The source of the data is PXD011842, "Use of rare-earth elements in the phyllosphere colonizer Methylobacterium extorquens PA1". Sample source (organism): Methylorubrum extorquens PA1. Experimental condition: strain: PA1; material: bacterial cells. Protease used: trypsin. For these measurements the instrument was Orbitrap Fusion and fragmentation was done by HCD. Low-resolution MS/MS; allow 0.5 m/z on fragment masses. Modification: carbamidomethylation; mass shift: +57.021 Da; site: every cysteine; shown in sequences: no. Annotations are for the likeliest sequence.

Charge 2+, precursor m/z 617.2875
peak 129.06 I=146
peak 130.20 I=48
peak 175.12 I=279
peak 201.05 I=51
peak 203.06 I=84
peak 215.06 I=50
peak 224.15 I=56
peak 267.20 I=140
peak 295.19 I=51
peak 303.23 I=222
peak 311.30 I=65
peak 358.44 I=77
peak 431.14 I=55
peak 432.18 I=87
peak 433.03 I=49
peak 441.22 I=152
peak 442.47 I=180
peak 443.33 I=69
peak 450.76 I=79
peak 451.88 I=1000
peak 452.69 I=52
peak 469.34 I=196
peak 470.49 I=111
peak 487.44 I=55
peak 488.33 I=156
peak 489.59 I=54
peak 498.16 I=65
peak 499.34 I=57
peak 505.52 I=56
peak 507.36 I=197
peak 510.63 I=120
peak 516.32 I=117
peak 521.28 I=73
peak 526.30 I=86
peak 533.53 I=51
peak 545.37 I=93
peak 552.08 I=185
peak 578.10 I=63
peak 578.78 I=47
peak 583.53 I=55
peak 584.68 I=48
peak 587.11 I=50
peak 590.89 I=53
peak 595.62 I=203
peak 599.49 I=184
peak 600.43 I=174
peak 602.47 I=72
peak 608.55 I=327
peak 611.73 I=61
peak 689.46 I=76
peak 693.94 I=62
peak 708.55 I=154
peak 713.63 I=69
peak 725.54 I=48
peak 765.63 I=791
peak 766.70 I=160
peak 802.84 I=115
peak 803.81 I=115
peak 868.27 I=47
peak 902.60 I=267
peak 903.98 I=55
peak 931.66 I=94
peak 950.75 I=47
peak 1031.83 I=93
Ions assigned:
ion	m/z
y1 or a2	175.12
b2	203.06
y3	303.23
y4	432.18
a4	441.22
y8²⁺	451.88
b4	469.34
y9²⁺	516.32
b5	526.30
y5	545.37
y10²⁺	552.08
prec-H2O²⁺	608.55
b6	689.46
y6	708.55
y7	765.63
y7 isotope	766.70
y8	902.60
b8	931.66
y9	1031.83
Candidates:
1. MAEHGYLEGAR (99%)
Modified residues: none
Chemical formula: C52H80N16O17S
Calculated monoisotopic mass: 1232.5608 Da
Error: -0.3 ppm
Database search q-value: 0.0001
Order not shown by the fragments: G9-R11